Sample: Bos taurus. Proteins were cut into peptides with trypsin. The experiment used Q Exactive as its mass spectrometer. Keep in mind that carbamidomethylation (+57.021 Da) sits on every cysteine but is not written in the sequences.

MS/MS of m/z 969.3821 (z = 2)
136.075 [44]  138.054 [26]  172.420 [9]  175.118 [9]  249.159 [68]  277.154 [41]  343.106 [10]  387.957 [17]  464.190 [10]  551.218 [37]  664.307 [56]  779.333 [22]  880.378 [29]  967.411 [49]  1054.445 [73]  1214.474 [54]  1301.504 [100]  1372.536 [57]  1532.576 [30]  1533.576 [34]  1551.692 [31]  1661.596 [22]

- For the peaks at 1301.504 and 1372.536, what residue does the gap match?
  Difference 71.032, in line with alanine (A) (residue mass 71.037).

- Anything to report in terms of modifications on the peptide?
  Negative.

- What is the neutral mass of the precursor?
  1936.750 Da; that is (m/z − 1.00728) times 2.

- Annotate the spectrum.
    175.12 y1
  464.19 y3
  551.22 y4
  664.31 y5
  779.33 y6
  880.38 y7
  967.41 y8
  1054.45 y9
  1214.47 y10
  1301.50 y11
  1372.54 y12
  1532.58 y13
  1661.60 y14
  277.15 b2
  249.16 a2
  136.08 Y immonium
  1533.58 y13 isotope

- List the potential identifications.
  YLECASCSSTDLSCER (secure, 99%)

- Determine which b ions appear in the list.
  b2.